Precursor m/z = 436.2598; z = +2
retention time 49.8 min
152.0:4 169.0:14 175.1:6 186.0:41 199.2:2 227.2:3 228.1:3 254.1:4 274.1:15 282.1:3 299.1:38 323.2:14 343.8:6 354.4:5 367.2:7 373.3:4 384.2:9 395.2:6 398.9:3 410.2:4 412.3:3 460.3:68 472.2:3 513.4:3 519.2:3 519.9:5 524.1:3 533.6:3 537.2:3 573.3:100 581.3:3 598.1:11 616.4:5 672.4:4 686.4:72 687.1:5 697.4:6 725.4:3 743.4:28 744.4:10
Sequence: GQILWVR [0.99]
Elemental formula: C41H66N12O9
Bond coverage: 5 of 6
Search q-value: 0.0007
Measured neutral mass: 870.505 Da
Assignments:
152.0:4 [?] 169.0:14 [b2-NH3] 175.1:6 [y1] 186.0:41 [b2] 199.2:2 [?] 227.2:3 [?] 228.1:3 [?] 254.1:4 [?] 274.1:15 [y2] 282.1:3 [b3-NH3] 299.1:38 [b3] 323.2:14 [?] 343.8:6 [y5(2+)] 354.4:5 [?] 367.2:7 [?] 373.3:4 [?] 384.2:9 [a4] 395.2:6 [b4-NH3] 398.9:3 [?] 410.2:4 [?] 412.3:3 [b4] 460.3:68 [y3] 472.2:3 [?] 513.4:3 [?] 519.2:3 [?] 519.9:5 [?] 524.1:3 [?] 533.6:3 [?] 537.2:3 [?] 573.3:100 [y4] 581.3:3 [b5-NH3] 598.1:11 [b5] 616.4:5 [?] 672.4:4 [?] 686.4:72 [y5] 687.1:5 [?] 697.4:6 [b6] 725.4:3 [?] 743.4:28 [?] 744.4:10 [?]

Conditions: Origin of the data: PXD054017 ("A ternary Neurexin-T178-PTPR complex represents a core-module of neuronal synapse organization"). Species listed for the study: Mus musculus and Rattus norvegicus. Conditions of this sample: material: brain membrane fraction; treatment: affinity purification with anti-PTPRS; method: Orbitrap Elite, CID top10. Proteolysis: trypsin. Note that fragmentation was by CID. Expect fragment mass errors of up to 0.5 m/z.